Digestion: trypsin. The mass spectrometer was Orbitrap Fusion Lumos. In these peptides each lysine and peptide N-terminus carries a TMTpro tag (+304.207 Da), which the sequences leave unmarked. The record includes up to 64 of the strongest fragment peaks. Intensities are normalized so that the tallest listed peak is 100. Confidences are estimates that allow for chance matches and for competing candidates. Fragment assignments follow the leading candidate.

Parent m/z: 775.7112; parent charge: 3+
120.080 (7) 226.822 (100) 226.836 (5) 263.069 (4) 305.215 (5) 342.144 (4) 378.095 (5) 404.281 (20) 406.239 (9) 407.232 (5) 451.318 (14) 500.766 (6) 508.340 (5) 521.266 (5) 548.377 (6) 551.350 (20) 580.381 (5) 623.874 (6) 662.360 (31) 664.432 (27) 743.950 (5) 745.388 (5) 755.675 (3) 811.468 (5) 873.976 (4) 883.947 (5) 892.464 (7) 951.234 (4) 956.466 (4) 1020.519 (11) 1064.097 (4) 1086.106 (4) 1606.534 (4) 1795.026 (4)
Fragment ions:
Imm-F	120.08
whole tag	305.22
int. M(ox)DD	378.10
b1	404.28
b2	551.35
y5	662.36
b3	664.43
b4	811.47
y7-64	892.46
y7	956.47
y8-64	1020.52
Proposed peptide: VFIM(ox)DDAEQFM(ox)PNYLR
Posterior probability: 90%
PTMs: oxidation on M4 and oxidation on M11
Molecular formula: C98[13C]7H158N22[15N]2O31S2
Calculated mass: 2324.1142 Da
Mass error: -1.0 ppm
Matched intensity: 40%
Cleavages seen: 6 of 15
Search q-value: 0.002
Precursor neutral mass: 2324.112 Da